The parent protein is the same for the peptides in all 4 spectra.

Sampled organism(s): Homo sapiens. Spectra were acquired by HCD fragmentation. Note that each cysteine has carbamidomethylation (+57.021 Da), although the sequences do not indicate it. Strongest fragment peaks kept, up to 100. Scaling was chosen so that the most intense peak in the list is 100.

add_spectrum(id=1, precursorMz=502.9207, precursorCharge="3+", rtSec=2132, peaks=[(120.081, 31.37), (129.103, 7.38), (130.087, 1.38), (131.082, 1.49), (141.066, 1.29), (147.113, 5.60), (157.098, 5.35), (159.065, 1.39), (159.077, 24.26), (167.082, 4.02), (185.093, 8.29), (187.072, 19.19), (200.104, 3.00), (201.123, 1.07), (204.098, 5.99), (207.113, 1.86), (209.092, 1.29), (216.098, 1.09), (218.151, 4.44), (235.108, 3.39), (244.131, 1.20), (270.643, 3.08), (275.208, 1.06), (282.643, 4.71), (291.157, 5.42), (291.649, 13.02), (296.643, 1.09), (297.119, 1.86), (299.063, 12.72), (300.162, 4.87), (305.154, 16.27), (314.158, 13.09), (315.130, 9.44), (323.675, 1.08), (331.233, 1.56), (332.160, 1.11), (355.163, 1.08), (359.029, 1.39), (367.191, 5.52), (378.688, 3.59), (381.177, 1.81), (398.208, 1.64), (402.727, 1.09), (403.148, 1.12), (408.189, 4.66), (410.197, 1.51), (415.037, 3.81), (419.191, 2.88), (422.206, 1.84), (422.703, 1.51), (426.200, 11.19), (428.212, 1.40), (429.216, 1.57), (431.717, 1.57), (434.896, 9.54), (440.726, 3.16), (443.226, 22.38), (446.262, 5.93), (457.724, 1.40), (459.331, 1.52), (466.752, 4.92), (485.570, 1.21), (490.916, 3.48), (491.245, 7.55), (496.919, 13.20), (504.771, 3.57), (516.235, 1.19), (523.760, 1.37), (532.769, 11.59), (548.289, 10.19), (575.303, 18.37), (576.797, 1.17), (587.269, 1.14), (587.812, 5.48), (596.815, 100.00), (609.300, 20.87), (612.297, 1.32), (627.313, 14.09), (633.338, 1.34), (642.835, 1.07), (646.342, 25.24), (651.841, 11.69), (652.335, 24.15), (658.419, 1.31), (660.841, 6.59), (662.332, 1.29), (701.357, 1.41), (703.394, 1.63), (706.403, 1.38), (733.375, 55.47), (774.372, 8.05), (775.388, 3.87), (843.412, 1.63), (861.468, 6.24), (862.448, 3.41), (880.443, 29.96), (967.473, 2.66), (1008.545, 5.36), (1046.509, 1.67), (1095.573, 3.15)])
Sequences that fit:
  KDAQPSFSAEDIAK (prob. 0.99)
Ions assigned:
ion	m/z
immonium F	120.081
y1-H2O	129.103
y1-NH3	130.087
int. SA-CO	131.082
int. SA-H2O	141.066
y1	147.113
int. PS-CO	157.098
int. SA	159.077
int. PS-H2O	167.082
int. PS	185.093
int. DA	187.072
int. AQ	200.104
y2-NH3	201.123
int. SF-CO	207.113
y2	218.151
int. SF	235.108
b2	244.131
b5²⁺	270.643
b6-H2O²⁺	305.154
b6²⁺	314.158
int. DAQ	315.130
y6²⁺	323.675
y3	331.233
int. PSF	332.160
y7²⁺	367.191
b7-H2O²⁺	378.688
int. SAED	403.148
int. PSFS	419.191
b8-H2O²⁺	422.206
b4-NH3	426.200
y8-H2O²⁺	431.717
y8²⁺	440.726
b4	443.226
y4	446.262
b9-H2O²⁺	457.724
p-H2O³⁺	496.919
y10-H2O²⁺	523.760
y10²⁺	532.769
y5	575.303
b6-H2O	609.300
b6	627.313
y6	646.342
y7	733.375
y8	880.443
y9	967.473
y10-H2O	1046.509

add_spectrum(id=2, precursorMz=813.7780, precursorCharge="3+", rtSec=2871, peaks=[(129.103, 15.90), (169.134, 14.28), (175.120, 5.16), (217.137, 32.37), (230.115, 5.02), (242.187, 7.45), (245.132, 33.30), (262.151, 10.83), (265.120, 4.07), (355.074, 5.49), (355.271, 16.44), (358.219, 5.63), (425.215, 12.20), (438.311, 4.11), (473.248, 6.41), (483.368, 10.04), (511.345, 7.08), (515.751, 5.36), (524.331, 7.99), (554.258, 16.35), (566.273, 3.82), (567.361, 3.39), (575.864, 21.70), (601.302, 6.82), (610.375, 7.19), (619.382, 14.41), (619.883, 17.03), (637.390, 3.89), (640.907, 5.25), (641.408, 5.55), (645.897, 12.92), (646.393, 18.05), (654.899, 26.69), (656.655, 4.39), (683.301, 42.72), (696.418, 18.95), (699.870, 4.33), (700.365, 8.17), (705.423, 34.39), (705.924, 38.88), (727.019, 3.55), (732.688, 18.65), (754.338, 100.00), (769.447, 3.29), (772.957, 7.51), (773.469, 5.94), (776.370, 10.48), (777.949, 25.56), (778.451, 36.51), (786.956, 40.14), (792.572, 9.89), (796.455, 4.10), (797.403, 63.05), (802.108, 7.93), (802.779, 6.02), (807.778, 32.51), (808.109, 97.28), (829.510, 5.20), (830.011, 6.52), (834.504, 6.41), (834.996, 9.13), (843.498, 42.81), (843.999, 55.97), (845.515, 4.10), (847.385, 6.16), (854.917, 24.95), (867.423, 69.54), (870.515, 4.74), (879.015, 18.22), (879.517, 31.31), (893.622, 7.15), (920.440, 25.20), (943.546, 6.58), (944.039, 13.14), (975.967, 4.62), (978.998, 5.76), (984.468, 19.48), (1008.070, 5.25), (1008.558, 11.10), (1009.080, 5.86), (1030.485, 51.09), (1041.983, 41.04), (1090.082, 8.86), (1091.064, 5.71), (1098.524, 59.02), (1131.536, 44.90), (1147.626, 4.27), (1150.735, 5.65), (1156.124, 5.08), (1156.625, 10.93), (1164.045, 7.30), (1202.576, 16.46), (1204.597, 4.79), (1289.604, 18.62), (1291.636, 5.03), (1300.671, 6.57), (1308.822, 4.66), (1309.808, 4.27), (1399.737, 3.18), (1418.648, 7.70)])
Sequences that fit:
  KIIKPVLTQESATYIAEEYSR (prob. 0.99)
Ions assigned:
ion	m/z
b3-H2O²⁺	169.134
y1	175.120
int. TQ	230.115
b2	242.187
y2	262.151
int. TY	265.120
b3	355.271
y3	425.215
b8-H2O²⁺	438.311
b4	483.368
b9²⁺	511.345
y8²⁺	515.751
y4	554.258
y9²⁺	566.273
b10²⁺	575.864
b11-H2O²⁺	610.375
b11²⁺	619.382
b11²⁺ M+1	619.883
b12-H2O²⁺	645.897
b12-NH3²⁺	646.393
b12²⁺	654.899
y5	683.301
b13-H2O²⁺	696.418
b13²⁺	705.423
b13²⁺ M+1	705.924
y6	754.338
b14-H2O²⁺	777.949
b14-NH3²⁺	778.451
b14²⁺	786.956
b7	792.572
p-H2O³⁺	807.778
p-NH3³⁺	808.109
b15²⁺	843.498
b15²⁺ M+1	843.999
y7	867.423
b16²⁺	879.015
b16²⁺ M+1	879.517
b8	893.622
b17²⁺	943.546
b18²⁺	1008.070
y8	1030.485
y19-NH3²⁺	1091.064
y9	1131.536
b10	1150.735
y20²⁺	1156.124
y20²⁺ M+1	1156.625
y10	1202.576
y11	1289.604
y12	1418.648

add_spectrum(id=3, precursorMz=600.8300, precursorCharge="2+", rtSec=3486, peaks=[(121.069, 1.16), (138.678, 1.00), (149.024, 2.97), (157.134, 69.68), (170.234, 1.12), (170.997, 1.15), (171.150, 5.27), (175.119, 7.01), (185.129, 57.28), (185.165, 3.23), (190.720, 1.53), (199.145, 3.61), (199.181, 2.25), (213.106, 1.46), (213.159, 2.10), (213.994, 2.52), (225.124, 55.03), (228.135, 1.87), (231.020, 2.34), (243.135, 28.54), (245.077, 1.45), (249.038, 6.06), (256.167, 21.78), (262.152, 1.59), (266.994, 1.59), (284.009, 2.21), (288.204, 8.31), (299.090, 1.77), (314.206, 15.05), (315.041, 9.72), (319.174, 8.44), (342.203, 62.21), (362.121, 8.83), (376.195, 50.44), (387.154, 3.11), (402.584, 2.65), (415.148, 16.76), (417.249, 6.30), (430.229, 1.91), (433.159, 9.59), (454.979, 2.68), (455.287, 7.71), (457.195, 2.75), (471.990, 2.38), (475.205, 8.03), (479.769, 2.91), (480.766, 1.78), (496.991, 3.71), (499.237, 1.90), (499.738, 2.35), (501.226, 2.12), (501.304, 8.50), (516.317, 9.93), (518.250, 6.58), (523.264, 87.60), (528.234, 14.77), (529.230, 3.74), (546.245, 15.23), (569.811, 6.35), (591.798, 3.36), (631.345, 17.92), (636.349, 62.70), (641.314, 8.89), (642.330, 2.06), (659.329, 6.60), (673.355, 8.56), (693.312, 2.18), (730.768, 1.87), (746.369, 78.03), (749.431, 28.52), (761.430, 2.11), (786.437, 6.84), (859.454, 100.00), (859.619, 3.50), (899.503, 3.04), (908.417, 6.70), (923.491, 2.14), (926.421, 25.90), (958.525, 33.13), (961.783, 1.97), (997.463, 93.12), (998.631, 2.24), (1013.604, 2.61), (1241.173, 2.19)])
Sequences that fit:
  (ac)-TVVLDDVELR (prob. 0.99)
Ions assigned:
ion	m/z
y1	175.119
b2-H2O	225.124
b2	243.135
y2	288.204
a3	314.206
b3	342.203
y3	417.249
y7²⁺	430.229
b4	455.287
y8²⁺	479.769
y4	516.317
y5	631.345
y6	746.369
y7	859.454
y8	958.525

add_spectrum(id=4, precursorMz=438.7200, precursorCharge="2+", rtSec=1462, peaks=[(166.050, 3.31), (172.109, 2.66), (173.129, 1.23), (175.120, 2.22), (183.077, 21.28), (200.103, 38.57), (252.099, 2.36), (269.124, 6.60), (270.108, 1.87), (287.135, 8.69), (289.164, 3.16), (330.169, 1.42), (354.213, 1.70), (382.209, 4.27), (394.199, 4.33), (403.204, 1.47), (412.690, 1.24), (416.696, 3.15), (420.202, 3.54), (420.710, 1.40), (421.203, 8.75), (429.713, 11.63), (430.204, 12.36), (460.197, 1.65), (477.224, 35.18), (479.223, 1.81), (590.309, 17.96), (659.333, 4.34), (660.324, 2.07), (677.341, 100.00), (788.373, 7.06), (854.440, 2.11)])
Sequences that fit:
  AQSIGMNR (prob. 0.90)
Ions assigned:
ion	m/z
a2	172.109
y1	175.120
b2-NH3	183.077
b2	200.103
b3-H2O	269.124
b3-NH3	270.108
b3	287.135
y2	289.164
y6-H2O²⁺	330.169
b4-H2O	382.209
y7-H2O²⁺	394.199
y7²⁺	403.204
y3	420.202
p-H2O²⁺	429.713
y4-NH3	460.197
y4	477.224
y5	590.309
y6-H2O	659.333
y6	677.341
y7-NH3	788.373

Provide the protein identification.
DNA replication licensing factor MCM3 (MCM3, P25205).

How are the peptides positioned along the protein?
TVVLDDVELR (4-13), KDAQPSFSAEDIAK (270-283), KIIKPVLTQESATYIAEEYSR (576-596), AQSIGMNR (760-767).

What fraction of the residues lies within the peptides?
53 out of 808 residues (7%).